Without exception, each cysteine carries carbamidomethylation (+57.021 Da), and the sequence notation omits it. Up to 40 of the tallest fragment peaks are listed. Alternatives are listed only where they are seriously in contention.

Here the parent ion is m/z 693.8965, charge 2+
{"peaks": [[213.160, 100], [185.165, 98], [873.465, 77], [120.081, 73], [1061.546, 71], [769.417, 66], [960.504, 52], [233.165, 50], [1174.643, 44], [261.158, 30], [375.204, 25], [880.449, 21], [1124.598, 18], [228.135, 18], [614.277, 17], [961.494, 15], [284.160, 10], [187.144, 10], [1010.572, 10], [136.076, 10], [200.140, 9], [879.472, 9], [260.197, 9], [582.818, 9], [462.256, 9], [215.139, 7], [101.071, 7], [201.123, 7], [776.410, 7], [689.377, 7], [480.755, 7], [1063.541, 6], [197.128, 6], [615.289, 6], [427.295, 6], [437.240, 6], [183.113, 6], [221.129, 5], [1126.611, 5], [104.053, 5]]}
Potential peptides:
* LVITSPSNLSDLK	confident
Chemical formula: C61H107N15O21 | Calculated monoisotopic mass: 1385.7766 Da | Precursor error: +1.3 ppm | Protein: Endophilin-B1 (SH3GLB1, Q9Y371) | Position in protein: 290-302
Fragment matches:
183.113  internal LS-18
185.165  a2
187.144  internal IT-28
197.128  internal IT-18
200.140  internal NL-28
201.123  internal LS
213.160  b2
215.139  internal IT
228.135  internal NL
260.197  y2
427.295  b4
437.240  y8^2
462.256  y4
480.755  y9^2
614.277  internal PSNLSD
689.377  y6
776.410  y7
873.465  y8
960.504  y9
1061.546  y10
1174.643  y11

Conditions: The material is from Homo sapiens. Sample conditions: material: cultured cells; method: SILAC triplex (light, medium, heavy), Q Exactive HCD DDA; mixed cell types: embryonic stem cells, embryonic stem cell-derived MSC, bone marrow-derived MSC; extract: cytosolic protein fraction; fraction: 5. Which fragmentation method? HCD.